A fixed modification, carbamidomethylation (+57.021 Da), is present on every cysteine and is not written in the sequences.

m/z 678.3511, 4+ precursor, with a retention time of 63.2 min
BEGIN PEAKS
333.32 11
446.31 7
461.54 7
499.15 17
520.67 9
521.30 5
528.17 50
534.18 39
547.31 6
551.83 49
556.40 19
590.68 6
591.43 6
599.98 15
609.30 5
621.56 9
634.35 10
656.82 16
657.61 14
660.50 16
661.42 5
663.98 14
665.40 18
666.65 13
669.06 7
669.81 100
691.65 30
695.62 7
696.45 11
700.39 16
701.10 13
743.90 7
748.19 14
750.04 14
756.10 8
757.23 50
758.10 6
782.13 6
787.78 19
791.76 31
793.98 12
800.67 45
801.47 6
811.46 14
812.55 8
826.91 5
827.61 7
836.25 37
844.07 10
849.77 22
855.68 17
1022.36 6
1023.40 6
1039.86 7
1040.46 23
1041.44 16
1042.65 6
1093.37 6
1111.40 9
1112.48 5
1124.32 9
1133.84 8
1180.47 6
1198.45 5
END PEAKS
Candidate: KITTKEEIAQVASISANN(deam)DSYIGEK 55% or KITTKEEIAQVASISAN(deam)NDSYIGEK 40%
Source protein: Chaperonin GroEL (groEL, P0C923)
Ions assigned under the best match:
BEGIN PEAKS
333.32 11 = y3
446.31 7 = y4
461.54 7 = n/a
499.15 17 = n/a
520.67 9 = y9²⁺
521.30 5 = n/a
528.17 50 = n/a
534.18 39 = b15³⁺
547.31 6 = n/a
551.83 49 = n/a
556.40 19 = y10²⁺
590.68 6 = n/a
591.43 6 = n/a
599.98 15 = y11²⁺
609.30 5 = y5
621.56 9 = b11²⁺
634.35 10 = b18³⁺
656.82 16 = n/a
657.61 14 = n/a
660.50 16 = n/a
661.42 5 = n/a
663.98 14 = n/a
665.40 18 = n/a
666.65 13 = n/a
669.06 7 = n/a
669.81 100 = n/a
691.65 30 = n/a
695.62 7 = n/a
696.45 11 = y6
700.39 16 = n/a
701.10 13 = n/a
743.90 7 = n/a
748.19 14 = b14-H2O²⁺
750.04 14 = n/a
756.10 8 = n/a
757.23 50 = b14²⁺
758.10 6 = n/a
782.13 6 = n/a
787.78 19 = n/a
791.76 31 = n/a
793.98 12 = n/a
800.67 45 = b15²⁺
801.47 6 = n/a
811.46 14 = y7
812.55 8 = y7 M+1
826.91 5 = n/a
827.61 7 = n/a
836.25 37 = b16²⁺
844.07 10 = n/a
849.77 22 = n/a
855.68 17 = b24³⁺ or y24-H2O³⁺
1022.36 6 = y9-H2O
1023.40 6 = n/a
1039.86 7 = n/a
1040.46 23 = y9
1041.44 16 = y9 M+1
1042.65 6 = n/a
1093.37 6 = n/a
1111.40 9 = y10
1112.48 5 = y10 M+1
1124.32 9 = n/a
1133.84 8 = n/a
1180.47 6 = n/a
1198.45 5 = y11
END PEAKS

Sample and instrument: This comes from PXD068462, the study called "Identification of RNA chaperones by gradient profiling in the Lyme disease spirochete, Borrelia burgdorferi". Sample: Borreliella burgdorferi. Gradient profiling of Borrelia burgdorferi lysate on a glycerol gradient to find RNA-binding proteins that co-sediment with small RNAs and nascent mRNAs. Proteins in each gradient fraction of one lysate were identified by label-free LC-MS/MS; candidate proteins were then tested for RNA chaperone activity in vitro. Cell lysate separated on 10-40% glycerol gradient into 20 fractions; filter-aided SDS/urea digestion with trypsin, C18 desalting; nanoAcquity BEH C18 nanoLC, LTQ Orbitrap Velos, top-10 data-dependent CID, label-free. Recorded for this sample: run type: fraction series; strain: B31-5A4; material: cell lysate; medium: BSK-II medium; extract: glycerol gradient 10-40% fraction; fraction: fraction 7. Protease for the digest: trypsin. The peptide ions were fragmented by CID; the mass spectrometer was LTQ Orbitrap Velos. MS2 resolution: low (0.5 m/z tolerance).